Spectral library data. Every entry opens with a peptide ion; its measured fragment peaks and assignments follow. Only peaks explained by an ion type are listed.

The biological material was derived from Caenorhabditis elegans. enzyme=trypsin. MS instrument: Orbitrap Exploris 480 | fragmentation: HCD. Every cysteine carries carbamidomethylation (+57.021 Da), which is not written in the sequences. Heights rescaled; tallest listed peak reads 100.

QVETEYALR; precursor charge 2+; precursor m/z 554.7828
175.12 31 y1
200.14 50 a2
210.12 21 b2-H2O
211.11 17 b2-NH3
228.13 15 b2
288.20 15 y2
348.19 17 internal YAL
359.24 26 y3
522.30 52 y4
651.35 30 y5
752.39 62 y6
863.43 20 y7-H2O
881.43 100 y7
980.51 15 y8
How sure: 99%

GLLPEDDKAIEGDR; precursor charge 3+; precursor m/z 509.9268
143.12 32 a2
171.11 24 b2
175.12 15 y1
342.13 9 internal PED
347.17 9 y3
415.53 38 y11^3
457.16 10 internal PEDD
461.72 6 b9-NH3^2
476.21 12 y4
565.26 6 y10-H2O^2
565.75 7 y10-NH3^2
574.26 12 y10^2
589.28 9 y5
613.79 8 y11-H2O^2
622.79 100 y11^2
660.33 19 y6
679.32 11 y12^2
788.42 14 y7
903.46 8 y8
1018.48 10 y9
How sure: 99%